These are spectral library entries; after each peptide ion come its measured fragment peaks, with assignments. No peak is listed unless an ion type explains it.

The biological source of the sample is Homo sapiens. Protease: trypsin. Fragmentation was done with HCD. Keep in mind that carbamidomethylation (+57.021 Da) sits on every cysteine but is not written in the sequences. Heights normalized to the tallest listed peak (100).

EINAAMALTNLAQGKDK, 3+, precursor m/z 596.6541
215.141=100 "a2"
339.169=99 "b3-18"
645.351=62 "y12^2+"
974.536=61 "y9"
410.209=52 "b4-18"
579.836=43 "y11^2+"
680.864=41 "y13^2+"
1087.623=37 "y10"
773.410=33 "y15^2+"
257.127=28 "internal NAA"
1158.658=27 "y11"
186.088=25 "internal NA"
716.394=25 "y14^2+"
274.125=25 "internal AAM"
447.258=24 "y4"
203.087=23 "internal AM"
225.127=20 "b2-18"
544.312=15 "y10^2+"
873.487=13 "y8"
481.243=12 "b5-18"
129.103=10 "y1-18"
575.316=10 "y5"
437.248=8 "y8^2+"
316.171=8 "internal MAL"
243.136=8 "b2"
636.843=8 "y12-17^2+"
175.091=8 "internal AM-28"
957.500=8 "y9-17"
759.437=7 "y7"
158.093=7 "internal NA-28"
262.142=7 "y2"
185.130=7 "internal AL"
P(correct): 99%

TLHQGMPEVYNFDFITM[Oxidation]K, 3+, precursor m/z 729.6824
136.076=100 "imm. Y"
120.081=86 "imm. F"
668.319=62 "b6"
894.415=54 "b8"
395.196=37 "y3"
993.483=36 "b9"
227.103=31 "internal PE"
1031.488=26 "y8"
770.377=25 "y6"
537.279=23 "b5"
917.442=22 "y7"
655.348=20 "y5"
967.491=17 "y8-64"
110.072=16 "imm. H"
709.327=16 "b12^2+"
294.148=16 "y2"
1194.550=15 "y9"
278.113=15 "internal YN"
331.198=14 "y3-64"
508.280=13 "y4"
853.444=13 "y7-64"
101.071=12 "imm. Q"
147.113=12 "y1"
326.171=12 "internal PEV"
706.379=11 "y6-64"
129.103=11 "y1-18"
199.108=10 "internal PE-28"
352.197=10 "b3"
1130.553=10 "y9-64"
447.711=9 "b8^2+"
480.256=9 "b4"
591.351=9 "y5-64"
262.119=8 "internal NF"
497.247=8 "b9^2+"
640.324=8 "a6"
187.144=8 "a2"
454.188=7 "internal HQGM"
1156.550=7 "b10"
1177.529=7 "y9-17"
383.190=7 "b7^2+"
130.086=6 "y1-17"
215.139=6 "b2"
234.123=6 "internal NF-28"
965.487=6 "a9"
1014.469=6 "y8-17"
263.103=6 "internal FD"
266.125=5 "internal HQ"
444.284=5 "y4-64"
P(correct): 99%

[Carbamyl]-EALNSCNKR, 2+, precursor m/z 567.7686
244.092=100 "b2"
778.361=99 "y6"
173.056=95 "b1"
175.119=52 "y1"
664.319=48 "y5"
481.745=35 "y8^2+"
761.336=30 "y6-17"
102.055=27 "imm. E"
145.061=26 "a1"
891.445=25 "y7"
389.685=21 "y6^2+"
446.227=20 "y7^2+"
962.484=16 "y8"
157.134=15 "internal AL-28"
577.287=13 "y4"
559.257=12 "precursor-17^2+"
332.664=9 "y5^2+"
357.176=7 "b3"
112.087=7 "imm. R-17"
874.418=7 "y7-17"
437.712=7 "y7-17^2+"
417.256=7 "y3"
381.171=6 "y6-17^2+"
945.457=6 "y8-17"
158.092=6 "y1-17"
329.182=6 "a3"
185.129=6 "internal AL"
473.233=5 "y8-17^2+"
P(correct): 99%

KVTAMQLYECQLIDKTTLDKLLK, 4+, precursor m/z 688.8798
772.428=100 "b7"
659.347=93 "b6"
909.492=80 "y15^2+"
531.294=72 "b5"
931.573=62 "y8"
991.029=54 "y16^2+"
844.982=52 "y14^2+"
1174.707=47 "y10"
836.453=29 "y14-17^2+"
700.935=29 "y12^2+"
260.193=20 "y2"
1287.799=18 "y11"
503.297=18 "a5"
400.251=18 "b4"
755.414=18 "b7-17"
900.499=17 "y15-18^2+"
483.361=17 "y4-18"
501.369=17 "y4"
373.277=15 "y3"
P(correct): 99%

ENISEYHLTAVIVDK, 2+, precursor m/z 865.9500
244.093=100 "b2"
262.139=96 "y2"
147.113=80 "y1"
1257.612=66 "b11"
856.946=64 "precursor-18^2+"
361.208=62 "y3"
1374.726=59 "y12"
995.589=58 "y9"
129.102=55 "y1-18"
1370.701=44 "b12"
474.292=41 "y4"
130.086=40 "y1-17"
745.446=36 "y7"
986.456=33 "b8"
858.529=30 "y8"
1158.656=30 "y10"
226.082=29 "b2-18"
1158.539=28 "b10"
136.076=26 "imm. Y"
687.868=25 "y12^2+"
1140.535=25 "b10-18"
873.377=24 "b7"
110.072=24 "imm. H"
1287.691=23 "y11"
1087.502=19 "b9"
426.196=14 "b4-18"
1239.605=11 "b11-18"
744.407=11 "y13^2+"
644.400=10 "y6"
216.098=9 "a2"
357.177=9 "b3"
555.240=9 "b5-18"
629.308=8 "b11^2+"
498.296=8 "y9^2+"
P(correct): 99%